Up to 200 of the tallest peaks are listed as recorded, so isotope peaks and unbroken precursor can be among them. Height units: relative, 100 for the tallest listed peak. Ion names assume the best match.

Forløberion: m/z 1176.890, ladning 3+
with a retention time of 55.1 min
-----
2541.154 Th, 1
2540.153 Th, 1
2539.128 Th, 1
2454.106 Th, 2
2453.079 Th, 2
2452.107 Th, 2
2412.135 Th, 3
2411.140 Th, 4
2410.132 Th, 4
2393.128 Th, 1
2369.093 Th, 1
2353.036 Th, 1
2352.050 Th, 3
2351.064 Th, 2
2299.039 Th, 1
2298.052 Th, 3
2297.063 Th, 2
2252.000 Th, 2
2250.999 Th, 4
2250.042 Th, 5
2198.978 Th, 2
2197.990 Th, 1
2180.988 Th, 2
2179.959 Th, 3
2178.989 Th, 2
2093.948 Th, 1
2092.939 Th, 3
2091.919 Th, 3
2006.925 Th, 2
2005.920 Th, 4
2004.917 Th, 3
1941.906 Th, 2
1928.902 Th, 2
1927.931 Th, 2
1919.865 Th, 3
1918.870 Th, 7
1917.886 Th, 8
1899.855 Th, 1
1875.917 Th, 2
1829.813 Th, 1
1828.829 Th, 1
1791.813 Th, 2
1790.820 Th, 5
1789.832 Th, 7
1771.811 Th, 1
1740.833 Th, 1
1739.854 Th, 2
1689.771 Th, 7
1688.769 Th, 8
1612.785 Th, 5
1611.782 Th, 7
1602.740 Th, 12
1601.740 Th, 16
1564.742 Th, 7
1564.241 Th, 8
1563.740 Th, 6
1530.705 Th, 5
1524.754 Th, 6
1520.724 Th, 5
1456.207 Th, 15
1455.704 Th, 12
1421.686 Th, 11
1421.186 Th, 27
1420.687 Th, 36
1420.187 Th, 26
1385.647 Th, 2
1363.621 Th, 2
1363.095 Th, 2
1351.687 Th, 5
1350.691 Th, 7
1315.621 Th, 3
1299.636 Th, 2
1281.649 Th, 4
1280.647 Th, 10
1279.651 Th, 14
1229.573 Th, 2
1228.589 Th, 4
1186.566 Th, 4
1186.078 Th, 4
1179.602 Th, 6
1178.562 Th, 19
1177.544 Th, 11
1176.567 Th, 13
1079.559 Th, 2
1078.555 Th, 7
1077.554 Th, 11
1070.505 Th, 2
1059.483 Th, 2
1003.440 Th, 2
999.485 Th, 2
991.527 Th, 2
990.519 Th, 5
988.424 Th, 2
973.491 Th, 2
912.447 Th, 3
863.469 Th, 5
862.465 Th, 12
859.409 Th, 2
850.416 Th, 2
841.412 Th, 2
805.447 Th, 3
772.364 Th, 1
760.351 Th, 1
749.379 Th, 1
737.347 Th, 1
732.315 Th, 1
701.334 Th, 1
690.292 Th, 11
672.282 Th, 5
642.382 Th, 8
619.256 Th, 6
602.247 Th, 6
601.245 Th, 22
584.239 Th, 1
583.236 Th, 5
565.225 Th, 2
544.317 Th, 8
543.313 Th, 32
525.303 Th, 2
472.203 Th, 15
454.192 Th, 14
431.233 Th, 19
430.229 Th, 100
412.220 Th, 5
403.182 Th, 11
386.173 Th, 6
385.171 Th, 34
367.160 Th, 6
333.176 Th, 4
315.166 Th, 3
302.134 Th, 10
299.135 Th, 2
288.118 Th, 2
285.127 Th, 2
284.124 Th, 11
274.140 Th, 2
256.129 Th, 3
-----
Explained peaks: 333.176: y3+ +EGK, 430.229: y4+ +P, 543.313: y5+ +L, 642.382: y6+ +V, 805.447: y7+ +Y, 862.465: y8+ +G, 990.519: y9+ +Q, 1077.554: y10+ +S, 1279.651: y12+ +TT, 1350.691: y13+ +A, 1524.754: y15+ +SS, 1611.782: y16+ +S, 1739.854: y17+ +Q, 1927.931: y19+ +ST, 1186.078: y23++, 1420.187: y28++, 1455.704: y29++ +A, 1563.740: y31++ +SE, 302.134: b3+ +[Acetyl]-SAT, 403.182: b4+ +T, 619.256: b6+ +SE, 690.292: b7+ +A, 988.424: b10+ +PNS, 701.334: b14++, 1530.705: b15+ +E, 1601.740: b16+ +A, 1688.769: b17+ +S, 1789.832: b18+ +T, 1917.886: b19+ +Q, 2004.917: b20+ +S, 2091.919: b21+ +S, 2178.989: b22+ +S, 2351.064: b24+ +AT, 2452.107: b25+ +T, 2539.128: b26+ +S, 315.166: y3-H2O+, 412.220: y4-H2O+, 525.303: y5-H2O+, 973.491: y9-NH3+, 912.447: y18-NH3++, 284.124: b3-H2O+, 385.171: b4-H2O+, 472.203: b5-H2O+, 601.245: b6-H2O+, 672.282: b7-H2O+, 1771.811: b18-H2O+, 1899.855: b19-H2O+, 274.140: a3+, 288.118: internal-SEA, 299.135: internal-PNS, 285.127: b3-H2O+ M+1, 386.173: b4-H2O+ M+1, 431.233: y4+ M+1, 544.317: y5+ M+1, 602.247: b6-H2O+ M+1, 863.469: y8+ M+1, 991.527: y9+ M+1, 1078.555: y10+ M+1, 1079.559: y10+ M+2, 1280.647: y12+ M+1, 1281.649: y12+ M+2, 1351.687: y13+ M+1, 1420.687: y28++ M+1, 1421.186: y28++ M+2, 1421.686: y28++ M+3, 1456.207: y29++ M+1, 1564.241: y31++ M+1, 1564.742: y31++ M+2, 1602.740: b16+ M+1, 1612.785: y16+ M+1, 1689.771: b17+ M+1, 1790.820: b18+ M+1, 1791.813: b18+ M+2, 2005.920: b20+ M+1, 2006.925: b20+ M+2, 2092.939: b21+ M+1, 2093.948: b21+ M+2, 2352.050: b24+ M+1, 2353.036: b24+ M+2
Possible sequences:
  [Acetyl]-SATTSEAPNSAVSREASTQSSSATTSQGYVLPEGK 99%
Chemical formula: C144H234N42O61
Bond coverage: 25 of 34
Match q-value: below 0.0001
Source protein: Deleted in azoospermia-like (Dazl, Q64368)
Order not shown by the fragments: S1-T3, S5-E6, P8-S10, A11-V12, S13-R14, E33-K35

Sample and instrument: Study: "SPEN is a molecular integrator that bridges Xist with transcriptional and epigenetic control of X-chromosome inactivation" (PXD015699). The sample analysed here came from Mus musculus. Sample details: material: nuclear extract; extract: GFP-trap immunoprecipitate. Proteolysis: trypsin. Peptides were fragmented with HCD and the spectra were recorded on Q Exactive HF-X.